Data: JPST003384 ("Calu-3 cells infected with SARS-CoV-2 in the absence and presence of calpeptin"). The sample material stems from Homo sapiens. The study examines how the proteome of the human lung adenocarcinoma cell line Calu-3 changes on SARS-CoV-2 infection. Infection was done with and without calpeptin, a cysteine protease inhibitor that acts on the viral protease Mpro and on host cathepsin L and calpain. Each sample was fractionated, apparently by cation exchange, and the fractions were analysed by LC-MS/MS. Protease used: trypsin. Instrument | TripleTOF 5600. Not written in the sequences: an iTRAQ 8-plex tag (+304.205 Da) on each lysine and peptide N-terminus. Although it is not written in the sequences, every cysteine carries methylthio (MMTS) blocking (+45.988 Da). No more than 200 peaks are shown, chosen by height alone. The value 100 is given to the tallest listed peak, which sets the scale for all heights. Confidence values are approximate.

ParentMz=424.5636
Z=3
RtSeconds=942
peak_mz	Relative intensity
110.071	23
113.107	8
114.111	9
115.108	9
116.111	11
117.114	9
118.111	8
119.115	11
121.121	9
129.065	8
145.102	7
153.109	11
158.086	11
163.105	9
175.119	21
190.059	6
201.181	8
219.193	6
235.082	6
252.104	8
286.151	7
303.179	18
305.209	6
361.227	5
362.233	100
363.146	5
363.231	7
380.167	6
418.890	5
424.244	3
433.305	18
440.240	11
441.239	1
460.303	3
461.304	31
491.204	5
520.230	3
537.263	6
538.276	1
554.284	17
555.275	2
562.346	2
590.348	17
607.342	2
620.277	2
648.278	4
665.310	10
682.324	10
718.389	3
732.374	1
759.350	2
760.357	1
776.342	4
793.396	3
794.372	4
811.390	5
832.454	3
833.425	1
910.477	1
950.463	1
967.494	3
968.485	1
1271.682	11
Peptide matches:
  GVEQNHQR, probability 99%
PTMs: only the fixed ones | Molecular formula: C45[13C]7H86N19[15N]O17 | Theoretical neutral mass: 1270.6685 Da | Mass error: +0.4 ppm | Intensity explained: 70% | Taxon: Homo sapiens | Measured neutral mass: 1270.669 Da
Peaks accounted for: y1+ 175.119, y2+ 303.179, y3+ 440.240, y4+ 554.284, y6+ 811.390, b1+ 362.233, b2+ 461.304, b3+ 590.348, b5+ 832.454, y2-NH3+ 286.151, y4-NH3+ 537.263, y5-NH3+ 665.310, y6-NH3+ 794.372, a2+ 433.305, a3+ 562.346, precursor-NH3+++ 418.890, precursor+ 1271.682, immonium H 110.071, reporter 113.107, reporter 114.111, reporter 115.108, reporter 116.111, reporter 117.114, reporter 118.111, reporter 119.115, reporter 121.121, y3+ isotope 441.239